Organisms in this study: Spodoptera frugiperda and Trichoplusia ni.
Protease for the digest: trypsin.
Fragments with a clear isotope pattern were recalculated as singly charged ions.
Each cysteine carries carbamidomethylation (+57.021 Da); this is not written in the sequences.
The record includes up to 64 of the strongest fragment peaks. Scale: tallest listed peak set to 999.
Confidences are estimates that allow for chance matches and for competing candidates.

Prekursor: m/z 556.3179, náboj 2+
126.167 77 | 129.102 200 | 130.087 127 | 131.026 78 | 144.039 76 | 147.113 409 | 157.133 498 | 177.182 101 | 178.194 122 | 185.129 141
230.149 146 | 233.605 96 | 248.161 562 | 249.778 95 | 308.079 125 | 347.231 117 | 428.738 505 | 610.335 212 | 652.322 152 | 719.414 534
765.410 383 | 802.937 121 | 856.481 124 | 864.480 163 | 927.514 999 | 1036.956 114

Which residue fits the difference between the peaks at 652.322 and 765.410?
The gap equals 113.088 and corresponds to leucine or isoleucine (L/I), which has a residue mass of 113.084.

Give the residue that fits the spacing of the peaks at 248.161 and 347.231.
The distance between the peaks is 99.070, which fits the residue mass of valine (V), 99.068.

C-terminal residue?
Lysine (K).

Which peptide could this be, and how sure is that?
AIAHQMLVTK (0.99)

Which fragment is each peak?
y1 at 147.113; y2 at 248.161; y3 at 347.231; y6 at 719.414; y7 at 856.481; y7²⁺ at 428.738; y8 at 927.514; b2 at 185.129; b6 at 652.322; b7 at 765.410; b8 at 864.480; y1-H2O at 129.102; y1-NH3 at 130.087; y2-H2O at 230.149; a2 at 157.133